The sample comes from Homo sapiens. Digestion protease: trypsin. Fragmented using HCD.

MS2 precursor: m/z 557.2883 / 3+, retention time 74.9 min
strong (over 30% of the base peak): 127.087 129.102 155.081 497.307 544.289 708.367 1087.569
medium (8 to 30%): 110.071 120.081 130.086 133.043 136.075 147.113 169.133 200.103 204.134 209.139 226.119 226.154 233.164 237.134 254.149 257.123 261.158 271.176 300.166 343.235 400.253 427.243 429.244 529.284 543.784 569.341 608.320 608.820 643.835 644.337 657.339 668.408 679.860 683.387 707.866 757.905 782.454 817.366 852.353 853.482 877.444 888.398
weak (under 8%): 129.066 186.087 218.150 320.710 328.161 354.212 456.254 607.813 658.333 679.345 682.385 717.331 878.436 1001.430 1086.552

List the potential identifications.
ADRILVNAC[Carbamidomethyl]C[Carbamidomethyl]PGPVK
Estimated probability: 99%

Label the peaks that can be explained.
{"y1-H2O": 129.102, "y5": 497.307, "y1": 147.113, "b5": 569.341, "y1-NH3": 130.086, "y7": 817.366, "b6": 668.408, "y6": 657.339, "imm C(cam)": 133.043, "b7": 782.454, "y8": 888.398, "int. GPV": 254.149, "y3": 343.235, "y4": 400.253, "b8": 853.482, "b8++": 427.243, "b4": 456.254, "y11++": 607.813}

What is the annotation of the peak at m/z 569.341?
mz=569.341; ion=b5; description=the first 5 residues (ADRIL), charge 1+

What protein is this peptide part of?
Carbonyl reductase [NADPH] 3 (CBR3, O75828), residues 218 to 232.

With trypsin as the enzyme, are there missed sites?
Missed sites: 1, after R3.